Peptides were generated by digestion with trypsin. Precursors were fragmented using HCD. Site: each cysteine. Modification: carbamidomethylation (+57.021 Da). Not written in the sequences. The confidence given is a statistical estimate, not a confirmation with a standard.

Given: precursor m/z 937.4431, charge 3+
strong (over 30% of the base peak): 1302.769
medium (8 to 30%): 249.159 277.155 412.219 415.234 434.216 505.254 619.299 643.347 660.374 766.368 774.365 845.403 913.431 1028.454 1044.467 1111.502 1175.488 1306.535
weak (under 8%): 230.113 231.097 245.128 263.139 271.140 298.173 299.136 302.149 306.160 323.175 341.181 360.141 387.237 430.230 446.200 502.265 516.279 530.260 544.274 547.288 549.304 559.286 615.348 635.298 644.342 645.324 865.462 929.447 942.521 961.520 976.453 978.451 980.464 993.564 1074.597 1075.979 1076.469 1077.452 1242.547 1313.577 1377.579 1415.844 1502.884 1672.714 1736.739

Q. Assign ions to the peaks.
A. y2 +MR at 306.160; y3 +Q at 434.216; y4 +A at 505.254; y5 +N at 619.299; y6 +F at 766.368; y7 +F at 913.431; y8 +D at 1028.454; y9 +M[Oxidation] at 1175.488; y10 +M at 1306.535; y11 +A at 1377.579; y14 +TEE at 1736.739; y18^2+ at 1075.979; b2 +LY at 277.155; b5 +VGN at 547.288; b6 +I at 660.374; b9 +PFG at 961.520; b10 +I at 1074.597; y9-CH4SO at 1111.502; y10-CH4SO at 1242.547; y11-CH4SO at 1313.577; y14-CH4SO at 1672.714; b4-H2O at 415.234; b5-NH3 at 530.260; b6-NH3 at 643.347; a2 at 249.159; VGN internal at 271.140; PFG internal at 302.149; TEE internal at 360.141; PFGIT internal at 516.279; PFGITE internal at 645.324

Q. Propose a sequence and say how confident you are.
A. LYVGNIPFGITEEAMM[Oxidation]DFFNAQMR
Estimated confidence: high, 95%

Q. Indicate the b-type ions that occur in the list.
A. b2, b5, b6, b9 and b10.

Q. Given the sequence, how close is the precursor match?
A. Theory gives m/z 937.4377; the error is then +5.7 ppm.